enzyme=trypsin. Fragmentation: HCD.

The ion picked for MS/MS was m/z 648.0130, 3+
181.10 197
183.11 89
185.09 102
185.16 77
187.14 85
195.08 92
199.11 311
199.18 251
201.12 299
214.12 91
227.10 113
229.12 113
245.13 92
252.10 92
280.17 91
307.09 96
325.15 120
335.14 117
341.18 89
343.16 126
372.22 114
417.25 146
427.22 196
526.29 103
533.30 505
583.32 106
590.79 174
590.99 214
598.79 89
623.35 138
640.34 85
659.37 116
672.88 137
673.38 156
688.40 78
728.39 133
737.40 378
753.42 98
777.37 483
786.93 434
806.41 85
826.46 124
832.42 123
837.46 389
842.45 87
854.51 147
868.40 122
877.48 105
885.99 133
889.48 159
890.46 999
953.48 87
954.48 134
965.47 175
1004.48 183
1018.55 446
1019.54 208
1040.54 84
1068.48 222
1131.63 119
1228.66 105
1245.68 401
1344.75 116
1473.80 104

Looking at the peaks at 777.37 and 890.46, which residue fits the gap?
The spacing of 113.09 matches leucine or isoleucine (L/I), whose residue mass is 113.08.

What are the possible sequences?
GNPTVEVNLKLEDGTISR (almost certain)

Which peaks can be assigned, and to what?
181.10: int(PT-H2O), 183.11: int(TV-H2O), 199.11: int(PT), 201.12: int(TV), 214.12: int(VN), 229.12: int(VE), 245.13: y2-NH3, 252.10: b3-NH3, 325.15: int(EVN-H2O), 343.16: int(EVN), 427.22: int(PTVE), 526.29: int(PTVEV), 533.30: y5, 590.99: y16^3+, 623.35: y11^2+, 672.88: y12^2+, 673.38: y12^2+ iso1, 728.39: y13-H2O^2+, 737.40: y13^2+, 777.37: y7, 786.93: y14^2+, 832.42: b16-NH3^2+, 837.46: y15^2+, 877.48: y16-NH3^2+, 885.99: y16^2+, 890.46: y8, 1018.55: y9, 1131.63: y10, 1228.66: y11-NH3, 1245.68: y11, 1344.75: y12, 1473.80: y13